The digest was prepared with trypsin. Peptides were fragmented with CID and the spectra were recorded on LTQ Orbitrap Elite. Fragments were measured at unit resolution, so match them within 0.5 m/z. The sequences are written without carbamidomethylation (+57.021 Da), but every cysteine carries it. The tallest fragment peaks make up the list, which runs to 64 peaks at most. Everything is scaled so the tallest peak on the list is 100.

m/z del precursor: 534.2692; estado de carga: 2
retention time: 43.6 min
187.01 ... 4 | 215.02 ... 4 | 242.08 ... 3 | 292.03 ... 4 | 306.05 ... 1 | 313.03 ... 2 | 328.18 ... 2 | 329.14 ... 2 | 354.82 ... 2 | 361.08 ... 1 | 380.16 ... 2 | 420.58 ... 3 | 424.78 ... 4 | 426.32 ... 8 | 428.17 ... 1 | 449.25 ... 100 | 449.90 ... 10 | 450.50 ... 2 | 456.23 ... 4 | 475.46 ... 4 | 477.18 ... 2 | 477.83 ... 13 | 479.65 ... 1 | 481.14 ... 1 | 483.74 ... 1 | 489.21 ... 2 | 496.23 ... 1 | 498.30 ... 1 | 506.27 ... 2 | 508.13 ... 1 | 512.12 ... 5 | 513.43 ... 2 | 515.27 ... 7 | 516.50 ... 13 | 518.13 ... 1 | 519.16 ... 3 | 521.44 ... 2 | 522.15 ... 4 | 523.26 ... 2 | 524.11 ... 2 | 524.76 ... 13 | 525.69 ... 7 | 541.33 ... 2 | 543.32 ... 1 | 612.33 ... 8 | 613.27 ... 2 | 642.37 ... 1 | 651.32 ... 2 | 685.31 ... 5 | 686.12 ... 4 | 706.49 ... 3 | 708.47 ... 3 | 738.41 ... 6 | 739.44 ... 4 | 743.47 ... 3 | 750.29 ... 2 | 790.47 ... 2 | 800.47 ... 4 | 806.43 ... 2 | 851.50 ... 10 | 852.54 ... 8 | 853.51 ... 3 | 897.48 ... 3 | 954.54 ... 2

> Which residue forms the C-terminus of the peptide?
Lysine (K).

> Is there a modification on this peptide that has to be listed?
Yes, the peptide has a heavy SILAC label on K10.

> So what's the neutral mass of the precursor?
Take the m/z, subtract 1.00728, multiply what remains by 2, and you get 1066.524 Da.

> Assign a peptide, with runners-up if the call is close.
LGPGMADICK(+6), 0.99

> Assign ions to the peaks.
y8²⁺	449.25
y9²⁺	477.83
y5	612.33
y3	426.32
b5	456.23
y7	800.47
y6	743.47
y5 M+1	613.27